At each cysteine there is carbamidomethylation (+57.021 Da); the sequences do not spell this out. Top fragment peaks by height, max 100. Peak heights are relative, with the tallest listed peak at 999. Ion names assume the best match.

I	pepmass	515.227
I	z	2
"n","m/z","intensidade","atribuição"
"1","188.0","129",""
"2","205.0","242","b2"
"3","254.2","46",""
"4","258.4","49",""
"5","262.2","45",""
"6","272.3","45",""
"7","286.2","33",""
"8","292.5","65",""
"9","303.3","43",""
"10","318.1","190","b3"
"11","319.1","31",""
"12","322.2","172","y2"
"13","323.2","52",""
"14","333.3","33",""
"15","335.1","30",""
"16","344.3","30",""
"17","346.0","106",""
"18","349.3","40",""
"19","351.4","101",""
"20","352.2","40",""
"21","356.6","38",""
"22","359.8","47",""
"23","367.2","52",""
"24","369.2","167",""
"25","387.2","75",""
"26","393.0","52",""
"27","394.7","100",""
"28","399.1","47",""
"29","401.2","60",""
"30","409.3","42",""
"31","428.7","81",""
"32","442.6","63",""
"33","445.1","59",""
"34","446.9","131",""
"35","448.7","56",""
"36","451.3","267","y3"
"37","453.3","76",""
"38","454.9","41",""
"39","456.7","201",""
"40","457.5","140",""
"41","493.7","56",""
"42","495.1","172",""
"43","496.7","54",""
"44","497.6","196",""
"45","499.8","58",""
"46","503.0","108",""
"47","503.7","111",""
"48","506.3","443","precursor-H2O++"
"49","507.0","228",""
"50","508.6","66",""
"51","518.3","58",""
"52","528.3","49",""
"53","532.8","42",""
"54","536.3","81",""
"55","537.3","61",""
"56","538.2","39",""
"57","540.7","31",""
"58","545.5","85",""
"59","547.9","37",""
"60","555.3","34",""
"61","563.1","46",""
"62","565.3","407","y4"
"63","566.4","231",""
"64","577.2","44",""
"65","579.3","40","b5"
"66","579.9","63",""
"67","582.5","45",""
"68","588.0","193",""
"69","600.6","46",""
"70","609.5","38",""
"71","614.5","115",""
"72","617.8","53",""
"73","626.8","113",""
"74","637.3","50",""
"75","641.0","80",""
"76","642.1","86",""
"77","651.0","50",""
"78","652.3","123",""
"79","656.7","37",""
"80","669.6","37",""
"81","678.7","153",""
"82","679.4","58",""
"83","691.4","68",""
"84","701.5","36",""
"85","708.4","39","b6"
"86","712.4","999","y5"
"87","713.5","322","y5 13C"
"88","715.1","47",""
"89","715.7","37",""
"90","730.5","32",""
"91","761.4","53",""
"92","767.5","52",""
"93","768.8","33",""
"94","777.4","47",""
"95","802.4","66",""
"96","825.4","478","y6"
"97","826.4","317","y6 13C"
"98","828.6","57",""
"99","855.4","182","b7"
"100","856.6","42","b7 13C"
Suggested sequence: GM(ox)IFNEM(ox)R
Match probability: 99%
Modifications: oxidation on M2 and oxidation on M7; Calculated mass: 1028.4419 Da; Intensity explained: 40%; Bond coverage: 6 of 7; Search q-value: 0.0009; Neutral mass: 1028.439 Da; Stretches of unproven order: G1-M2

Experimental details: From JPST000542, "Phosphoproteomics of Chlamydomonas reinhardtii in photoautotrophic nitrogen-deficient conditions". Experimental condition: organism: Chlamydomonas reinhardtii; material: cells; genotype: tar1-1 mutant; medium: photoautotrophic, nitrogen-deficient, air with 5% CO2. The protease here was trypsin. Data were collected on LTQ Orbitrap. Fragments were measured at unit resolution, so match them within 0.5 m/z.